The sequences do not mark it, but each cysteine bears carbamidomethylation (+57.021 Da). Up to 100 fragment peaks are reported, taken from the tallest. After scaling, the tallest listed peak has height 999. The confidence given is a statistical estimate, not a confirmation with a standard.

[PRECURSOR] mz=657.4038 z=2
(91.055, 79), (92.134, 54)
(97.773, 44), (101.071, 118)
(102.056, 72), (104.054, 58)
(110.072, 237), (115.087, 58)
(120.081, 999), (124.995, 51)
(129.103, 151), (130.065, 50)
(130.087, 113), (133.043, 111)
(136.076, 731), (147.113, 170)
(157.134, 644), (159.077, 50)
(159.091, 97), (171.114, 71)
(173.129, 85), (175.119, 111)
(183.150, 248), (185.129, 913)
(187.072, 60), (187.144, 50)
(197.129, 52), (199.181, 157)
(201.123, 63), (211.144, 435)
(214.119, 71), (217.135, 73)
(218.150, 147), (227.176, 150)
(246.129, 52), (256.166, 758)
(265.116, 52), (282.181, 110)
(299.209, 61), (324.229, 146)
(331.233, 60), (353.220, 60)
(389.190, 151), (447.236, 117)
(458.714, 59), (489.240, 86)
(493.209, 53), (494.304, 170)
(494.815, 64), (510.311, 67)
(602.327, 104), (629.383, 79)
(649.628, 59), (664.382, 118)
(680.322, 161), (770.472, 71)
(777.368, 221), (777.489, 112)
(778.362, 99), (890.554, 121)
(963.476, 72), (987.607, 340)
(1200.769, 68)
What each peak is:
y(1) +K	147.113
y(2) +A	218.150
y(3) +I	331.233
y(5) +WF	664.382
y(7) +II	890.554
y(8) +P	987.607
y(8)²⁺	494.304
b(2) +AL	185.129
b(3) +A	256.166
y(1)-H2O	129.103
y(1)-NH3	130.087
y(2)-NH3	201.123
a(2)	157.134
int. PI-CO	183.150
int. II-CO	199.181
int. PI	211.144
int. II	227.176
int. API	282.181
int. PII	324.229
int. LAAP	353.220
int. IWF	447.236
int. PIIW	510.311
imm. F	120.081
imm. W	159.091
What it could be: {"ALAAPIIWFIAK": "near certain, 99%"}
Monoisotopic mass: 1312.7907 Da
Share of listed intensity explained: 62%
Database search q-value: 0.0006
Observed mass: 1312.793 Da
Residues whose order the peaks leave open: A1-L2, W8-F9

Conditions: For digestion, trypsin was used. The method of fragmentation was HCD.